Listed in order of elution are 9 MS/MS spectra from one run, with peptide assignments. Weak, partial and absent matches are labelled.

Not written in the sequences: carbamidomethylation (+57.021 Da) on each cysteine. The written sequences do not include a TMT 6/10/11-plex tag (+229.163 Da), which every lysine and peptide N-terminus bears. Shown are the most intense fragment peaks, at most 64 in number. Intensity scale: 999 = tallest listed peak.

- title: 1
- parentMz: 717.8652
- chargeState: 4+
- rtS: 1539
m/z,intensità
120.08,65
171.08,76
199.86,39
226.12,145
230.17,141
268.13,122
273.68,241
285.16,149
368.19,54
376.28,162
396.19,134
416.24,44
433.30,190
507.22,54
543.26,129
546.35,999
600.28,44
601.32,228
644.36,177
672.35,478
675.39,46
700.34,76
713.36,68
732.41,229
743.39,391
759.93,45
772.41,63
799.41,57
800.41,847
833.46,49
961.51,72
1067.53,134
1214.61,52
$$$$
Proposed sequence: GEQGAAGPP[+15.9949]GFQGLP[+15.9949]GPQGATGEP[+15.9949]GK
Estimated probability: 0.65
Fragment ions:
376.28 → y1
433.30 → y2
546.35 → y3
273.68 → y3++
675.39 → y4
732.41 → y5
833.46 → y6
961.51 → y8
416.24 → b2
601.32 → b4
672.35 → b5
743.39 → b6
800.41 → b7
1067.53 → b10
1214.61 → b11
644.36 → a5
772.41 → a7
713.36 → precursor-H2O++++
171.08 → P[+15.9949]G internal
226.12 → PQ internal
268.13 → GPP[+15.9949] internal
396.19 → P[+15.9949]GPQ internal
543.26 → PP[+15.9949]GFQ internal
600.28 → PP[+15.9949]GFQG internal
120.08 → imm(F)
230.17 → whole tag

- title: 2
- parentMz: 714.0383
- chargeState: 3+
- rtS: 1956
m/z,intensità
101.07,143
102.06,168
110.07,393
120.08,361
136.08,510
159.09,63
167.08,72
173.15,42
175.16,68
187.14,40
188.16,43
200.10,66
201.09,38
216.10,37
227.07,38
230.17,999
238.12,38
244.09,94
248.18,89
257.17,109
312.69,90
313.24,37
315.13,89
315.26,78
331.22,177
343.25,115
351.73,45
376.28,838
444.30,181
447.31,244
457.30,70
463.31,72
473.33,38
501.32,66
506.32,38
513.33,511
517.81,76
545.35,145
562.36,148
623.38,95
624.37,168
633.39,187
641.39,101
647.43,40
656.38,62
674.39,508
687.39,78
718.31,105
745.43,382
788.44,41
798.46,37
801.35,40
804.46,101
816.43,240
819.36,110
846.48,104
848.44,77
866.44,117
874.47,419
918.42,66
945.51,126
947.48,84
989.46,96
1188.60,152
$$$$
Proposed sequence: TLTEAEAQDFYQHK at M+1
Estimated probability: 0.99
Bonds covered: 12 of 13; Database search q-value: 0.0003
Fragment ions:
376.28 → y1
513.33 → y2
257.17 → y2++
641.39 → y3
804.46 → y4
331.22 → b1
444.30 → b2
545.35 → b3
674.39 → b4
745.43 → b5
874.47 → b6
945.51 → b7
1188.60 → b9
623.38 → y3-H2O
624.37 → y3-NH3
312.69 → y3-NH3++
656.38 → b4-H2O
846.48 → a6
200.10 → AQ internal
201.09 → EA internal
216.10 → QD-CO internal
244.09 → QD internal
315.13 → AQD internal
101.07 → imm(Q)
102.06 → imm(E)
110.07 → imm(H)
120.08 → imm(F)
136.08 → imm(Y)
230.17 → whole tag

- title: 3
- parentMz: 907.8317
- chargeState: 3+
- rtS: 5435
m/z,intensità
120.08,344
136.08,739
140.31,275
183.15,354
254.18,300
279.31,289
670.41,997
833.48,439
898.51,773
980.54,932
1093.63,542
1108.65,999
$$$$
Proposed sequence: LAQQYFLVYQEPIPTGQLVQR at M+1
Estimated probability: 0.85
Bonds covered: 6 of 20; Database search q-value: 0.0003
Fragment ions:
898.51 → y8
1108.65 → y10
670.41 → b4
833.48 → b5
980.54 → b6
1093.63 → b7
120.08 → imm(F)
136.08 → imm(Y)

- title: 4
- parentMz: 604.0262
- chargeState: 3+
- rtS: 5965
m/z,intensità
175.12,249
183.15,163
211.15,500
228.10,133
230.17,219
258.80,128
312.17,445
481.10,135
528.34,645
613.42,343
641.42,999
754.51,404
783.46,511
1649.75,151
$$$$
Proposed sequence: LQGLLNSAPLMLPGR at M+1
Estimated probability: 0.90
Bonds covered: 5 of 14; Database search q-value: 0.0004; From protein: NAD(P) transhydrogenase, mitochondrial isoform X1 (nnt, A0AC58I8H8)
Fragment ions:
175.12 → y1
783.46 → y7
528.34 → b3
641.42 → b4
754.51 → b5
312.17 → y3-NH3
613.42 → a4
183.15 → PL-CO internal
211.15 → PL internal
230.17 → whole tag

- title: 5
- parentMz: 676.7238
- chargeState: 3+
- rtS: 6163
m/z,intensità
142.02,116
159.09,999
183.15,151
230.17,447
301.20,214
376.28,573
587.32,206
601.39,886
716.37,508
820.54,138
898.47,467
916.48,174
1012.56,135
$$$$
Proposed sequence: ELDEISLWPLPQK at M+2
Estimated probability: 0.90
Bonds covered: 5 of 12; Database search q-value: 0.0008; From protein: Beta-hexosaminidase (hexb, A0A8M2BJ34)
Fragment ions:
376.28 → y1
601.39 → y3
301.20 → y3++
587.32 → b3
716.37 → b4
916.48 → b6
898.47 → b6-H2O
159.09 → imm(W)
230.17 → whole tag

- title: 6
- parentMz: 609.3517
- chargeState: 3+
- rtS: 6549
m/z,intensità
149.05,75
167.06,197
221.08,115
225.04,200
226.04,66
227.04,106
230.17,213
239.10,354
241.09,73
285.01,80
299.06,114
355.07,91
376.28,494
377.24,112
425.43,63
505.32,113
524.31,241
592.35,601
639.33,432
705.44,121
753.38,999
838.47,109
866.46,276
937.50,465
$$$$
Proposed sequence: FFN[+0.9840]NLALALSEK
Estimated probability: 0.95
Bonds covered: 10 of 11; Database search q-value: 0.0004
Fragment ions:
376.28 → y1
505.32 → y2
592.35 → y3
705.44 → y4
377.24 → b1
524.31 → b2
639.33 → b3
753.38 → b4
866.46 → b5
937.50 → b6
838.47 → a5
230.17 → whole tag

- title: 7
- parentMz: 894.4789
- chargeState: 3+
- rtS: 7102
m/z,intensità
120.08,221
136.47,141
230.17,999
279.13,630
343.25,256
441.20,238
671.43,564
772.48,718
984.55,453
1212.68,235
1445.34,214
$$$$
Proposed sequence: LLSQTPDLDLEEFVDKTPY
Estimated probability: 0.90
Bonds covered: 6 of 18; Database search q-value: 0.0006; From protein: Calnexin (canx, F1QKS4); Termini: one end was not made by the enzyme
Fragment ions:
279.13 → y2
343.25 → b1
671.43 → b4
772.48 → b5
984.55 → b7
1212.68 → b9
441.20 → PDLD internal
120.08 → imm(F)
230.17 → whole tag

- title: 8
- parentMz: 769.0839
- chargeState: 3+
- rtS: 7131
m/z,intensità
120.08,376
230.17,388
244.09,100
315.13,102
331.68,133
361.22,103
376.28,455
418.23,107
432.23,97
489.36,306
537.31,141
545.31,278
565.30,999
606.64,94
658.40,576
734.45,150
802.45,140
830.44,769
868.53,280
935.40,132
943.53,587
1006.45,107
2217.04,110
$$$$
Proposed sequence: MGFPPALINEAAENMLK at M+1
Estimated probability: 0.95
Bonds covered: 8 of 16; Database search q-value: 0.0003; From protein: Succinate--CoA ligase [ADP-forming] subunit beta, mitochondrial (sucla2, Q6PBI0)
Fragment ions:
376.28 → y1
489.36 → y2
734.45 → y4
361.22 → b1
418.23 → b2
565.30 → b3
830.44 → b6
943.53 → b7
537.31 → a3
802.45 → a6
244.09 → NE internal
315.13 → NEA internal
120.08 → imm(F)
230.17 → whole tag

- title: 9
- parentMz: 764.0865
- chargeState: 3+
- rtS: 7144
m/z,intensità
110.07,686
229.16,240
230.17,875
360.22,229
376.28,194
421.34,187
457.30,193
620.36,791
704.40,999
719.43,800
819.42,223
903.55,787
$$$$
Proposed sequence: TAAFVLAMLSHVDPACK at M+1
Estimated probability: 0.90
Bonds covered: 6 of 16; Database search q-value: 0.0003; From protein: RNA helicase (ddx19a, B3DFU8)
Fragment ions:
376.28 → y1
704.40 → y4
819.42 → y5
620.36 → b4
719.43 → b5
903.55 → b7
110.07 → imm(H)
230.17 → whole tag

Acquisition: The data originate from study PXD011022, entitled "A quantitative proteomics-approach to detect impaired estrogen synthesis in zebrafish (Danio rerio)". In terms of species, the sample is from Danio rerio. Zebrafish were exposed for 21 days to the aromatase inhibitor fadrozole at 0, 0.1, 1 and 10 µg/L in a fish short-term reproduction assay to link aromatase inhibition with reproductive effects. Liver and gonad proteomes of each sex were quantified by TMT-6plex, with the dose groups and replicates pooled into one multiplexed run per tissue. The proteins had been digested by trypsin. Instrument used: Q Exactive.